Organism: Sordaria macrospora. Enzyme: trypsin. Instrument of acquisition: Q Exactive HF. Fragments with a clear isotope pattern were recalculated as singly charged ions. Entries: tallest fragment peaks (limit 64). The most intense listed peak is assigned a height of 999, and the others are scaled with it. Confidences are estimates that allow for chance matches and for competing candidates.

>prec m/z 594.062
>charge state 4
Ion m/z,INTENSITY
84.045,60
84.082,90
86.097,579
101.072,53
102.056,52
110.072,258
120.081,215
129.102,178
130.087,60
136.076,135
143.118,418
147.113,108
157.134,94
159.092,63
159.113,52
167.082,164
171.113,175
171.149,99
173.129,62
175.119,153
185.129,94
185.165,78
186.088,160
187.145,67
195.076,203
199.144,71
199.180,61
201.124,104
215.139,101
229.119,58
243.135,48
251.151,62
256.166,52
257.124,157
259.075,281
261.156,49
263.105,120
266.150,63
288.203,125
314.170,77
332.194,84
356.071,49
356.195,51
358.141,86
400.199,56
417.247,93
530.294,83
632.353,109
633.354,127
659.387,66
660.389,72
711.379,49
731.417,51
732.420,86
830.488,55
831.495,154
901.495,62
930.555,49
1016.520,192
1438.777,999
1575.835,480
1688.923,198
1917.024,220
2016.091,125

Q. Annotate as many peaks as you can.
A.
84.045: a1
84.082: imm(K-17)
86.097: imm(L/I)
101.072: imm(Q)
102.056: imm(E)
110.072: imm(H)
171.149: internal VV-28
173.129: internal IS-28
175.119: y1
195.076: b2-64
199.144: internal VV
201.124: internal IS
215.139: internal EL-28
229.119: internal DI
243.135: internal EL
251.151: internal LH
259.075: b2
288.203: y2
314.170: internal VVD
358.141: b3
417.247: y3
711.379: y12-17^2+
901.495: y15^2+
1438.777: y12
1575.835: y13
1688.923: y14
1917.024: y16
2016.091: y17

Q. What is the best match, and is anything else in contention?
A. (-17.03)-QM(+15.99)VVDILHPNRPNISKDELR (99%)

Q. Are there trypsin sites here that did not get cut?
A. Total missed: 1 (after K16).